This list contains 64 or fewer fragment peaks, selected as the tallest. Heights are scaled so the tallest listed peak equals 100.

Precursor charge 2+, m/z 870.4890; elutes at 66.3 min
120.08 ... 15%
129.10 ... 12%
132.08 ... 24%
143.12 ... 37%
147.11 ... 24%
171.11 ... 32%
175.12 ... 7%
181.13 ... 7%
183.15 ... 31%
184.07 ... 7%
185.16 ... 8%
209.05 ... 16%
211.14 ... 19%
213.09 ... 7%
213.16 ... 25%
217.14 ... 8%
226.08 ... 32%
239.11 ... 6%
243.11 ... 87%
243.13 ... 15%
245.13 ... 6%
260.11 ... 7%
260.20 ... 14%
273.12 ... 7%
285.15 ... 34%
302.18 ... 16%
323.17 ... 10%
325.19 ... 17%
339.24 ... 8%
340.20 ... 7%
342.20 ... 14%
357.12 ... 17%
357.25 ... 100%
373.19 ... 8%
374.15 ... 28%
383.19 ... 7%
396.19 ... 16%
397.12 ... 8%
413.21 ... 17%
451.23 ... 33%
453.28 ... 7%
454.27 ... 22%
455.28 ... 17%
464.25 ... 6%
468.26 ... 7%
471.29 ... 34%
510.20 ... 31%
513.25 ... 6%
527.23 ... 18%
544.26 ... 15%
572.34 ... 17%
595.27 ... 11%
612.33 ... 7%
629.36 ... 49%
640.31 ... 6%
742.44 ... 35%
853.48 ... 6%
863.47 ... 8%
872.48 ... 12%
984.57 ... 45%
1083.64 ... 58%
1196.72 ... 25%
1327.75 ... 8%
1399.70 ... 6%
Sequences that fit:
1. GLNQMIVIELGTNPLK [very high]
Error: -1.0 ppm
Share of listed intensity explained: 74%
Bonds covered: 13 of 15
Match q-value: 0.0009
Source protein: Decorin (DCN, P07585)
Residues: 172-187
Protein's organism: Homo sapiens
Precursor neutral mass: 1738.963 Da
Specificity: one end was not made by the enzyme
Residues whose order the peaks leave open: G1-L2, I8-E9
Peaks accounted for: 357.25 is y3 | 243.11 is int(NQ) | 1083.64 is y10 | 629.36 is y6 | 984.57 is y9 | 143.12 is a2 | 742.44 is y7 | 471.29 is y4 | 285.15 is b3 | 171.11 is b2 | 183.15 is int(PL-CO) | 374.15 is int(NQM) | 213.16 is int(IV) | 1196.72 is y11 | 147.11 is y1 | 454.27 is y4-NH3 | 211.14 is int(PL) | 527.23 is b5-NH3 | 572.34 is y5 | 413.21 is b4 | 325.19 is int(NPL) | 396.19 is b4-NH3 | 544.26 is b5 | 243.13 is int(IE) | 342.20 is int(VIE) | 260.20 is y2 | 129.10 is y1-H2O | 373.19 is int(QMI) | 1327.75 is y12 | 185.16 is int(IV-CO) | 217.14 is int(MI-CO) | 339.24 is y3-H2O | 612.33 is y6-NH3 | 273.12 is int(GTN) | 260.11 is int(QM) | 453.28 is y4-H2O | 853.48 is y8-H2O | 245.13 is int(MI) | 640.31 is b6-NH3

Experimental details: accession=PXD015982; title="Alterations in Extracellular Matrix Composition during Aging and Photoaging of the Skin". Sample organism: Homo sapiens. Sample details: material: skin, inner arm (sun-protected). The proteins underwent trypsin digestion. Instrument of acquisition: LTQ Orbitrap Velos.